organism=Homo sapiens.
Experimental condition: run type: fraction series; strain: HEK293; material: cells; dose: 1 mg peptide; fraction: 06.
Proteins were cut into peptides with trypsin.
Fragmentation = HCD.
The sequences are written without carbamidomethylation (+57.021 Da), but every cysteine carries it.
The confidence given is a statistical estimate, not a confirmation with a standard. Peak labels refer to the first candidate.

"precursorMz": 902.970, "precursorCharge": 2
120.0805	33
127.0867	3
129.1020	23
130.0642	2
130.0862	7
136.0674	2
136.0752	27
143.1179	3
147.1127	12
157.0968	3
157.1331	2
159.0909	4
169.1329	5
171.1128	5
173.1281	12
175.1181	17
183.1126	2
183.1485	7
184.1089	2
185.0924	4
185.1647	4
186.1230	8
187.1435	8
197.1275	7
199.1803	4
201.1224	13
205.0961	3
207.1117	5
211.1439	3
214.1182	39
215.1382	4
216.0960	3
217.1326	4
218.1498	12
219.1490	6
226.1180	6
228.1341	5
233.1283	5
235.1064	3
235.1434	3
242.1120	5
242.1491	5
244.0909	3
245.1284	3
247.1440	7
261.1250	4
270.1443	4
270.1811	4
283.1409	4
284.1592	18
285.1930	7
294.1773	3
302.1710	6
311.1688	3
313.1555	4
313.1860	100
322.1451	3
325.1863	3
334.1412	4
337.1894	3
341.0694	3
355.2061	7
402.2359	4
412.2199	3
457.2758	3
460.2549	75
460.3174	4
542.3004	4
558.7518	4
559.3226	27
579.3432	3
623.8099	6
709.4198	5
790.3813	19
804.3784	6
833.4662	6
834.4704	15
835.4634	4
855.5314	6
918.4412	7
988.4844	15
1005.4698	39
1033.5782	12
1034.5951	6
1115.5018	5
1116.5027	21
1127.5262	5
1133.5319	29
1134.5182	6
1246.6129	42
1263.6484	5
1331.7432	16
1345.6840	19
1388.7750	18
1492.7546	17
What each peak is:
147.1127  y1 +K
218.1498  y2 +A
355.2061  y3 +H
790.3813  y7
918.4412  y8 +Q
1005.4698  y9 +S
1133.5319  y10 +Q
1246.6129  y11 +I
623.8099  y11++
1345.6840  y12 +V
1492.7546  y13 +F
214.1182  b2 +[Carbamyl]-GI
313.1860  b3 +V
460.2549  b4 +F
559.3226  b5 +V
129.1020  y1-H2O
130.0862  y1-NH3
201.1224  y2-NH3
1116.5027  y10-NH3
558.7518  y10-NH3++
186.1230  a2
285.1930  a3
207.1117  SF-CO internal
216.0960  QS internal
219.1490  VF-CO internal
235.1064  SF internal
242.1491  IQ internal
247.1440  VF internal
120.0805  imm(F)
ID: [Carbamyl]-GIVFVIQSQSNSFHAK
Probability: 0.99
Chemical formula: C81H125N23O24
Intensity explained: 61%
Cleavages seen: 11 of 15
Source protein: Beta-1,3-glucosyltransferase (B3GLCT, Q6Y288)
Location: 57-72
Taxon: Homo sapiens